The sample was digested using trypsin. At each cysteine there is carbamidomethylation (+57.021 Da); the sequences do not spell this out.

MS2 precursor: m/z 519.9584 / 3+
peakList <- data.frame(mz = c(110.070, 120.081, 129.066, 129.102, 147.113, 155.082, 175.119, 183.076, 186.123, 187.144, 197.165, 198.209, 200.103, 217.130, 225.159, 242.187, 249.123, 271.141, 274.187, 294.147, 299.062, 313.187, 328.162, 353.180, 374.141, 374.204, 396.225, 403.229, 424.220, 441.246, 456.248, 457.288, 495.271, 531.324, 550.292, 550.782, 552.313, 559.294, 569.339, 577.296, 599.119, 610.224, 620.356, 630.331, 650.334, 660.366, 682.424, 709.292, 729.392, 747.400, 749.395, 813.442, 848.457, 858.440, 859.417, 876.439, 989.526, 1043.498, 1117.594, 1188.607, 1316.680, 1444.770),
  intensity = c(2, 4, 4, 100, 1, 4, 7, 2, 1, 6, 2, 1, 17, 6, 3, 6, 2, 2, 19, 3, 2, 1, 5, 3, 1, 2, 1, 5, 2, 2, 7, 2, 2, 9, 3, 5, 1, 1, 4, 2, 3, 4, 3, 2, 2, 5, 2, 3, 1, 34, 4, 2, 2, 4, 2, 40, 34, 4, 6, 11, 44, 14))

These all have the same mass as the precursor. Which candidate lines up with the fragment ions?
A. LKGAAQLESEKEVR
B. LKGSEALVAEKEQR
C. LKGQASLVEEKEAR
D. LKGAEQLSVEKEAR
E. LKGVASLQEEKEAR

A fits best.

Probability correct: 0.99
Identified fragments:
y1	175.119
y2	274.187
y3	403.229
y4	531.324
y5	660.366
y6	747.400
y6²⁺	374.204
y7	876.439
y8	989.526
y8²⁺	495.271
y9	1117.594
y9²⁺	559.294
y10	1188.607
y11²⁺	630.331
y12	1316.680
y13	1444.770
b2	242.187
b6	569.339
b7	682.424
y6-H2O	729.392
y7-H2O	858.440
y7-NH3	859.417
y9-H2O²⁺	550.292
y9-NH3²⁺	550.782
y12-NH3²⁺	650.334
b2-NH3	225.159
b6-NH3	552.313
b9-NH3²⁺	441.246
int GA	129.066
int KG	186.123
int AQ	200.103
int AAQ	271.141
int AQL	313.187
int GAAQ	328.162
Likely interfering peptide: HDADGNVVEYGKPR (3+), giving y4 457.288, b6 610.224, b7 709.292, y6 749.395, y7 848.457